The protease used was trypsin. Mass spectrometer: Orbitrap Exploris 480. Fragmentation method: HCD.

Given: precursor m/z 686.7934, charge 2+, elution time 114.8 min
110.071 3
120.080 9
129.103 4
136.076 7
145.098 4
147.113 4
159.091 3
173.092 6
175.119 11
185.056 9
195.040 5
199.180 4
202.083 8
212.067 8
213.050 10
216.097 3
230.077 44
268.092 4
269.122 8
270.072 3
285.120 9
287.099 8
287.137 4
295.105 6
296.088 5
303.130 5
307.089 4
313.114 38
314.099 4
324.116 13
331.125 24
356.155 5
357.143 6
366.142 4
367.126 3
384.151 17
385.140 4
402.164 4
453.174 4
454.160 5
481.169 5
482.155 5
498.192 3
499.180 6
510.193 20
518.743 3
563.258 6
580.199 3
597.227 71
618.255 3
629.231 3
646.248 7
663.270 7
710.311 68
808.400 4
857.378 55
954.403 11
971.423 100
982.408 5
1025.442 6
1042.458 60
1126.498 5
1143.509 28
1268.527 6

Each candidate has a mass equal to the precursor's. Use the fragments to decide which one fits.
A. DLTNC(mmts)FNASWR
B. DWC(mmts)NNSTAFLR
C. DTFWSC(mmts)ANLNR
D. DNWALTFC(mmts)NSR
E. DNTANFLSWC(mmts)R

E, DNTANFLSWC(mmts)R.

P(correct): 99%
Peak assignments: y1 +R 175.119, y2 +C(mmts) 324.116, y3 +W 510.193, y4 +S 597.227, y5 +L 710.311, y6 +F 857.378, y7 +N 971.423, y8 +A 1042.458, y9 +T 1143.509, b2 +DN 230.077, b3 +T 331.125, b4 +A 402.164, b6 +NF 663.270, y2-NH3 307.089, y4-NH3 580.199, y7-NH3 954.403, y8-NH3 1025.442, b2-H2O 212.067, b2-NH3 213.050, b3-H2O 313.114, b3-NH3 314.099, b4-H2O 384.151, b5-H2O 498.192, b5-NH3 499.180, b6-NH3 646.248, a2 202.083, a3 303.130, internal TA-CO 145.098, internal TA 173.092, internal NT 216.097, internal NTA-H2O 269.122, internal NTA 287.137, imm(F) 120.080, imm(W) 159.091